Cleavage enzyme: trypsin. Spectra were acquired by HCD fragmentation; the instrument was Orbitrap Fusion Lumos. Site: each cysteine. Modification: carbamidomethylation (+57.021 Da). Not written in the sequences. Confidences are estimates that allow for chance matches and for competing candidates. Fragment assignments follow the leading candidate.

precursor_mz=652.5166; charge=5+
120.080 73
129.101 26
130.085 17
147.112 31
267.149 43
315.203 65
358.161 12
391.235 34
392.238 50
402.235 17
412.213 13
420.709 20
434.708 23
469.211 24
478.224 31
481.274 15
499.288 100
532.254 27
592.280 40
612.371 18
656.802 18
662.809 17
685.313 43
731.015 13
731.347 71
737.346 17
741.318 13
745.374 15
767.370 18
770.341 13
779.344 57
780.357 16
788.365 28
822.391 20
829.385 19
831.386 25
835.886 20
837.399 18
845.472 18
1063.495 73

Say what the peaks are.
120.080 = imm F, 129.101 = y1-H2O, 130.085 = y1-NH3, 147.112 = y1, 315.203 = y3, 358.161 = internal LDE, 402.235 = y4, 434.708 = b7++, 478.224 = b8++, 481.274 = y5-H2O, 499.288 = y5, 592.280 = b10++, 612.371 = y6, 656.802 = b11++, 685.313 = b12++, 731.015 = y21+++, 731.347 = b6, 745.374 = y14++, 770.341 = b14-H2O++, 779.344 = b14++, 835.886 = b15++

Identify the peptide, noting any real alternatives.
1. RPFTNDHSLDEGMGLVHSNTATEHIPSPAK: 99%

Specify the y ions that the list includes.
y1, y3, y4, y5, y6, y14 and y21.